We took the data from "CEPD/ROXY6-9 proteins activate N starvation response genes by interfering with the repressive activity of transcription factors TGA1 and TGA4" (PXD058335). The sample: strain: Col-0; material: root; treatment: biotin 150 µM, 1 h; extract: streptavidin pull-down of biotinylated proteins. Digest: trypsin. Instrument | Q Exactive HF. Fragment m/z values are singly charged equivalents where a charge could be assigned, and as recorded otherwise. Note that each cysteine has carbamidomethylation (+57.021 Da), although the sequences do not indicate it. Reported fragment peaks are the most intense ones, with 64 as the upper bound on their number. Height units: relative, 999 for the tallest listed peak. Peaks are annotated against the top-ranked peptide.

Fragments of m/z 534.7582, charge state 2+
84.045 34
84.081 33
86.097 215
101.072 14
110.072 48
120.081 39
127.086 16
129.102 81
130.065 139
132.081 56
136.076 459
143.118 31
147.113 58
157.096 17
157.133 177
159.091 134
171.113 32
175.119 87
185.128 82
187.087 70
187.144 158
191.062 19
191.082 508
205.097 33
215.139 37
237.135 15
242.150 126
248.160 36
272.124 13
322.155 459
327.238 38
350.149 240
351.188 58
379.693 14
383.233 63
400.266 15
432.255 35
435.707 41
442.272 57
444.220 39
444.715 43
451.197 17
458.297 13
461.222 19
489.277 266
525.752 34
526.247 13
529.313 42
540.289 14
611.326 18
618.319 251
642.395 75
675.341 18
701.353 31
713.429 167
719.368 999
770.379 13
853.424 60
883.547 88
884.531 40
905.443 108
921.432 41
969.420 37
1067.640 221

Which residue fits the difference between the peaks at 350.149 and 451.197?
The difference is 101.048, which corresponds to threonine (T), residue mass 101.048.

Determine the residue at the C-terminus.
Arginine (R)

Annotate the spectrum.
84.045 imm E-H2O, 86.097 imm L/I, 136.076 imm Y, 159.091 imm W, 175.119 y1, 322.155 a2, 350.149 b2, 432.255 y4, 444.220 y8-H2O²⁺, 444.715 y8-NH3²⁺, 451.197 b3, 489.277 y5, 525.752 precursor-H2O²⁺, 526.247 precursor-NH3²⁺, 618.319 y6, 701.353 y7-H2O, 719.368 y7, 905.443 y8

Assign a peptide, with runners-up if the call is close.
{"YWTEGGSLR": "very strong"}

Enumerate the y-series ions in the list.
y1, y4, y5, y6, y7 and y8.

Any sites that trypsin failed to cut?
None present.